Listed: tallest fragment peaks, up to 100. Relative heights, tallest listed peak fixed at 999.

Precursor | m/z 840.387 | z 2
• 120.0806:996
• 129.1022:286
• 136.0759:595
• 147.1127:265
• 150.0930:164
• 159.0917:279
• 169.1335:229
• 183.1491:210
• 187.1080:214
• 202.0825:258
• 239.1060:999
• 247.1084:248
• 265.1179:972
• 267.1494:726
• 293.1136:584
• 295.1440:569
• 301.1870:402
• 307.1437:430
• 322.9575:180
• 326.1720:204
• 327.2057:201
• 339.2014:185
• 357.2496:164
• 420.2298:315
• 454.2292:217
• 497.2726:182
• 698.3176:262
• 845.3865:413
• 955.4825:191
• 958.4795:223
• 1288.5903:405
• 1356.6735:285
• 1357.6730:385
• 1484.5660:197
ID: EYVSGGELFDYIC[Carbamidomethyl]K, probability 0.99
Mods: carbamidomethylation on C13
Formula: C76H110N16O25S
Backbone bonds with an ion: 8 of 13
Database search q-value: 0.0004
Measured neutral mass: 1678.759 Da
Cleavage: one end was not made by the enzyme
Fragment annotation: imm F = 120.08 | y1-H2O = 129.10 | imm Y = 136.08 | y1 = 147.11 | int. VS = 187.11 | int. SGG = 202.08 | a2 = 265.12 | b2 = 293.11 | y2 = 307.14 | y3 = 420.23 | y5 = 698.32 | y6 = 845.39 | y7 = 958.48 | y11 = 1288.59

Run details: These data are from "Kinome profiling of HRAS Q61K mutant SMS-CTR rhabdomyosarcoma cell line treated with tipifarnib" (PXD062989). Sample from Homo sapiens. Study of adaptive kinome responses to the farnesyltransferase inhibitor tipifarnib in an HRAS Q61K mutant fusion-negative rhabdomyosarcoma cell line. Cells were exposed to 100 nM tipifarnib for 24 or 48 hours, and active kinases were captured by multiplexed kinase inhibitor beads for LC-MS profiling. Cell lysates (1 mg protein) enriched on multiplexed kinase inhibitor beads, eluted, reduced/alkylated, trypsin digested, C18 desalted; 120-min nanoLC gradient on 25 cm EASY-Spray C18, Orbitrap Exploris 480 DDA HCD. Sample conditions: strain: SMS-CTR; material: rhabdomyosarcoma cell line; genotype: HRAS Q61K mutant; extract: multiplexed kinase inhibitor bead enrichment. Digestion: trypsin. The fragmentation method was HCD.